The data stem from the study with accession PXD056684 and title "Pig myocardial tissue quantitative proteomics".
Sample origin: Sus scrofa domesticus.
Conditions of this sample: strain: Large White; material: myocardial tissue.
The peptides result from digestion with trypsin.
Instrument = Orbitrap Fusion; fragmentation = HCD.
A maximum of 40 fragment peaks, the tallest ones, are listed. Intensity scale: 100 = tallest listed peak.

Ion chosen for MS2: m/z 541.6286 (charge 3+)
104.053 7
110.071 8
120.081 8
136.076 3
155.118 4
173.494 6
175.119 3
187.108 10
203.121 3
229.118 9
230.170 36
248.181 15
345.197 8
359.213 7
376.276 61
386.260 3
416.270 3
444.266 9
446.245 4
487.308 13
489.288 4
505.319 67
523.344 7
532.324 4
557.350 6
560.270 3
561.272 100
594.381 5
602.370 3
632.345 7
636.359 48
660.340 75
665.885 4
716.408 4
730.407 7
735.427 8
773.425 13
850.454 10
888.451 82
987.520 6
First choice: [+229.1629]-ESDVIDVMEK[+229.1629]
P(correct): 0.99
Chemical formula: C64[13C]8H121N13[15N]2O24S; Theoretical neutral mass: 1621.8639 Da; Precursor error: +0.1 ppm; Share of listed intensity explained: 81%; Bonds covered: 9 of 9
Fragment matches: 104.05 (imm(M)), 229.12 (int. ID), 230.17 (cleaved tag), 359.21 (b1), 376.28 (y1), 446.25 (b2), 487.31 (y2-H2O), 505.32 (y2), 561.27 (b3), 632.35 (a4), 636.36 (y3), 660.34 (b4), 735.43 (y4), 773.43 (b5), 850.45 (y5), 888.45 (b6), 987.52 (b7)